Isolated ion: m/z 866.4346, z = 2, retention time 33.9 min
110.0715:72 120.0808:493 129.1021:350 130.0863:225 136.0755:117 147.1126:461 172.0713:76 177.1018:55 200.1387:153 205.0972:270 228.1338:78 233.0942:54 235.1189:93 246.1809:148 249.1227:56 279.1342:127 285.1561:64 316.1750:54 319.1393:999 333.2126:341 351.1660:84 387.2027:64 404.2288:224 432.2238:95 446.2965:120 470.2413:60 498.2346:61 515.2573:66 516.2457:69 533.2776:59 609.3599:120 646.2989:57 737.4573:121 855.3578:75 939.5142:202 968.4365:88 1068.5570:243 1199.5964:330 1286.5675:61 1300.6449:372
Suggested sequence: FGNLTMESDKYISVK
ID confidence: secure, 99%
Formula: C77H122N18O25S; Monoisotopic mass: 1730.8549 Da; Precursor error: -0.2 ppm; Matched intensity: 87%; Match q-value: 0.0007; Precursor neutral mass: 1730.855 Da
Fragment annotation:
| m/z | ion |
|---|---|
| 120.0808 | immonium F |
| 129.1021 | y1-H2O |
| 130.0863 | y1-NH3 |
| 136.0755 | immonium Y |
| 147.1126 | y1 |
| 172.0713 | internal GN |
| 177.1018 | a2 |
| 200.1387 | internal NL-CO |
| 205.0972 | b2 |
| 228.1338 | internal NL |
| 233.0942 | internal TM |
| 246.1809 | y2 |
| 285.1561 | internal GNL |
| 319.1393 | b3 |
| 333.2126 | y3 |
| 404.2288 | a4 |
| 432.2238 | b4 |
| 446.2965 | y4 |
| 515.2573 | b5-H2O |
| 516.2457 | b5-NH3 |
| 609.3599 | y5 |
| 646.2989 | b6-H2O |
| 737.4573 | y6 |
| 939.5142 | y8 |
| 1068.5570 | y9 |
| 1199.5964 | y10 |
| 1286.5675 | b11 |
| 1300.6449 | y11 |

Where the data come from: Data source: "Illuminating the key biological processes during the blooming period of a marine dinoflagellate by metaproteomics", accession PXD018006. Source species: Prorocentrum donghaiense. The sample: material: cells (field phytoplankton); setting: coastal sea, dinoflagellate bloom area; extract: tryptic peptides, high-pH reversed-phase fraction. Proteins were cut into peptides with trypsin. Fragmentation was carried out by HCD, with Q Exactive HF as the instrument.